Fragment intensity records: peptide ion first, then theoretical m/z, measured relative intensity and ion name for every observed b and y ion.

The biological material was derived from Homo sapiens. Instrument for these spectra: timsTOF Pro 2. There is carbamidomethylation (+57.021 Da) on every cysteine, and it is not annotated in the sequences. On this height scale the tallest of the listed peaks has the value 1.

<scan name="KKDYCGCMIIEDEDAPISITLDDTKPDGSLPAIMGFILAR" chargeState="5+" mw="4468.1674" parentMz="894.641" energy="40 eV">
<mz_array>246.1561 359.2401 460.7729 472.3242 496.2915 522.2090 535.2875 544.8179 619.3926 635.2931 644.8759 676.4141 807.4545 821.8491 879.3626 912.3702 914.8812 920.5386 963.4075 991.5757 1009.0248 1019.9496 1063.4656 1065.5668 1088.6285 1116.0907 1120.0076 1156.4948 1269.5789 1392.6243 1557.8457</mz_array>
<intensity_array>0.32 0.19 0.20 0.34 0.18 0.38 0.08 0.71 0.08 0.29 0.08 0.46 1.00 0.26 0.08 0.17 0.08 0.09 0.26 0.35 0.33 0.16 0.08 0.09 0.39 0.31 0.20 0.10 0.32 0.08 0.09</intensity_array>
<annotation>"y2" "y3" "y8^2" "y4" "y9^2" "b8^2" "b4" "y10^2" "y5" "b10^2" "y12^2" "y6" "y7" "b13^2" "b14^2" "b7" "b15^2" "y8" "b16^2" "y9" "y19^2" "b17^2" "b18^2" "y20^2" "y10" "y21^2" "b19^2" "b9" "b10" "b24^2" "y15"</annotation>
</scan>

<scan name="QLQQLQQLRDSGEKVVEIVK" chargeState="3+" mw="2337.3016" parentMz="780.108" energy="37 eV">
<mz_array>242.1499 359.2653 370.2085 407.7735 488.3079 498.2671 544.3215 587.3763 611.3511 679.8856 736.4276 800.4568 814.5397 876.4736 921.0282 926.0078 985.0575 1047.0712 1049.0868 1087.6357 1096.6053 1105.6288 1202.6627 1524.7765</mz_array>
<intensity_array>1.00 0.16 0.13 0.47 0.61 0.64 0.65 0.45 0.71 0.73 0.58 0.13 0.84 0.14 0.29 0.64 0.91 0.39 0.70 0.71 0.55 0.78 0.31 0.14</intensity_array>
<annotation>"b2" "y3" "b3" "y7^2" "y4" "b4" "y10^2" "y5" "b5" "y12^2" "y13^2" "y14^2" "y7" "b15^2" "y16^2" "b16^2" "y17^2" "b18^2" "y18^2" "y10" "b19^2" "y19^2" "y11" "b13"</annotation>
</scan>

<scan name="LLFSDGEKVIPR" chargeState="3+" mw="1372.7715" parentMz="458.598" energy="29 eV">
<mz_array>272.1717 385.2558 457.2587 484.3242 500.7747 574.3090 612.4191 630.8510 741.4617 798.4832 913.5101 1000.5422</mz_array>
<intensity_array>0.67 0.13 0.13 1.00 0.55 0.50 0.76 0.14 0.32 0.33 0.30 0.36</intensity_array>
<annotation>"y2" "y3" "y8^2" "y4" "y9^2" "y10^2" "y5" "y11^2" "y6" "y7" "y8" "y9"</annotation>
</scan>

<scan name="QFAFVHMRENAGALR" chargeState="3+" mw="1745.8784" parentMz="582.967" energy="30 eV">
<mz_array>347.1714 487.2987 494.2398 509.2665 577.7960 601.3416 627.3302 700.8644 730.3671 730.3842 736.3830 786.8906 809.9172</mz_array>
<intensity_array>0.23 0.40 0.22 0.42 0.59 0.33 0.81 0.29 0.25 0.47 1.00 0.25 0.88</intensity_array>
<annotation>"b3" "y5" "b4" "y9^2" "y10^2" "y6" "y11^2" "y12^2" "b6" "y7" "y13^2" "b14^2" "y14^2"</annotation>
</scan>

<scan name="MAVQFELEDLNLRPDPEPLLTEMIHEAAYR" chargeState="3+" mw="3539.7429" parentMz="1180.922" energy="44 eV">
<mz_array>302.1533 480.2565 577.2803 609.2991 746.3580 772.4005 885.4482 886.4378 990.4825 991.4880 1063.4764 1069.5386 1126.0806 1176.5605 1183.1021 1220.5729 1276.1411 1297.1576 1403.6875 1418.2209 1446.7410 1531.2542</mz_array>
<intensity_array>0.82 0.18 0.56 0.38 0.38 0.16 1.00 0.16 0.16 0.98 0.43 0.72 0.85 0.49 0.21 0.48 0.33 0.56 0.44 0.16 0.43 0.71</intensity_array>
<annotation>"b3" "y4" "b5" "y5" "y6" "y13^2" "y15^2" "b15^2" "y8" "y17^2" "b9" "y18^2" "y19^2" "b10" "y20^2" "y10" "b22^2" "y22^2" "b12" "y24^2" "y12" "b26^2"</annotation>
</scan>

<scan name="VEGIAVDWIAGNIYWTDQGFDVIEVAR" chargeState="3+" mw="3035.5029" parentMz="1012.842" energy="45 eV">
<mz_array>587.3511 801.4465 870.4356 983.5197 991.9839 1027.5026 1054.5568 1084.0446</mz_array>
<intensity_array>0.78 0.27 0.13 0.64 1.00 0.69 0.73 0.29</intensity_array>
<annotation>"y5" "y7" "b8" "b9" "y17^2" "y18^2" "b10" "y19^2"</annotation>
</scan>

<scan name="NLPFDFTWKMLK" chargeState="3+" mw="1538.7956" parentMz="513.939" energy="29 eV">
<mz_array>391.2374 519.3323 608.3152 705.4116 806.4593 1068.5547</mz_array>
<intensity_array>1.00 0.75 0.71 0.35 0.36 0.15</intensity_array>
<annotation>"y3" "y4" "y9^2" "y5" "y6" "y8"</annotation>
</scan>

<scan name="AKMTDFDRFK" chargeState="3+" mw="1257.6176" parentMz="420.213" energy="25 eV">
<mz_array>200.1394 294.1812 356.6925 450.2823 464.7298 483.2291 530.2501 565.3093 712.3777 827.4046 928.4523 1059.4928</mz_array>
<intensity_array>1.00 0.80 0.80 0.92 0.34 0.49 0.72 0.65 0.66 0.56 0.30 0.66</intensity_array>
<annotation>"b2" "y2" "y5^2" "y3" "y7^2" "b8^2" "y8^2" "y4" "y5" "y6" "y7" "y8"</annotation>
</scan>

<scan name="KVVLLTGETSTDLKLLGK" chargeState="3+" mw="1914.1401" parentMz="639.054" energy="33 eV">
<mz_array>204.1343 327.2391 430.3024 440.3231 471.2870 487.7977 538.3215 553.4072 558.3973 602.8428 631.3535 654.4549 671.4814 681.8774 711.4763 738.4194 743.4298 786.5084 794.9614 840.5189 844.4957 887.5560 941.5666 974.5881 1261.6998 1362.7474</mz_array>
<intensity_array>0.64 0.57 0.71 0.14 0.58 0.34 1.00 0.94 0.88 0.68 0.31 0.38 0.42 0.66 0.68 0.31 0.61 0.62 0.57 0.66 0.31 0.65 0.44 0.32 0.14 0.61</intensity_array>
<annotation>"y2" "b3" "y4" "b4" "b9^2" "y9^2" "y10^2" "b5" "y5" "y11^2" "y12^2" "b6" "y6" "y13^2" "b7" "y14^2" "b14^2" "y7" "y15^2" "b8" "y16^2" "y8" "b9" "y9" "y12" "y13"</annotation>
</scan>